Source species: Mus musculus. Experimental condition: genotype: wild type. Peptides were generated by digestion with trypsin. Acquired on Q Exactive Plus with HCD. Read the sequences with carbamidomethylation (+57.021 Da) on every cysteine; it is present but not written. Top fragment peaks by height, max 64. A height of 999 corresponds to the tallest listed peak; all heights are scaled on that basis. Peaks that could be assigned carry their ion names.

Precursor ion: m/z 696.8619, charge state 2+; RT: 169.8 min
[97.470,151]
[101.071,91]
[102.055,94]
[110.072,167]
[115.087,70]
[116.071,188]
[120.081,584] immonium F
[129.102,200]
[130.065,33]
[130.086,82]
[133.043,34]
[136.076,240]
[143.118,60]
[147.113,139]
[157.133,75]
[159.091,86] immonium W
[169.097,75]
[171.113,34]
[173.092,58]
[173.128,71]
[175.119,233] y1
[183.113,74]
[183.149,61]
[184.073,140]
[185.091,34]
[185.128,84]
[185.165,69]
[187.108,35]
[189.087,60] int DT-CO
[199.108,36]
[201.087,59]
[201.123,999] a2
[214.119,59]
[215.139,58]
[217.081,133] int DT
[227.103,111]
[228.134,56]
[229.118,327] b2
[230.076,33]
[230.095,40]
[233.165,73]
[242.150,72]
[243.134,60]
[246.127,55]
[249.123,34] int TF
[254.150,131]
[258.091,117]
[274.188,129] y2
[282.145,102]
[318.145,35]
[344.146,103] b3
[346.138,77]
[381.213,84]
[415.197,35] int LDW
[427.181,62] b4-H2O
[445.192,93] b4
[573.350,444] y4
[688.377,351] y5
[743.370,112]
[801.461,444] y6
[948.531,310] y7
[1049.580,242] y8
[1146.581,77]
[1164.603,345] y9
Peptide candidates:
1. DLDTFLDWLVR | 0.99
Modifications: none
Elemental formula: C65H97N15O19
Calculated monoisotopic mass: 1391.7085 Da
Mass error: +0.5 ppm
Share of listed intensity explained: 57%
Bonds covered: 8 of 10
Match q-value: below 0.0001
From protein: Spectrin beta chain (Sptbn4, Q8VIE5)
Residues: 1092-1102
Protein's organism: Mus musculus
Precursor neutral mass: 1391.709 Da
Order not fixed by the main ion series: D1-L2, W8-L9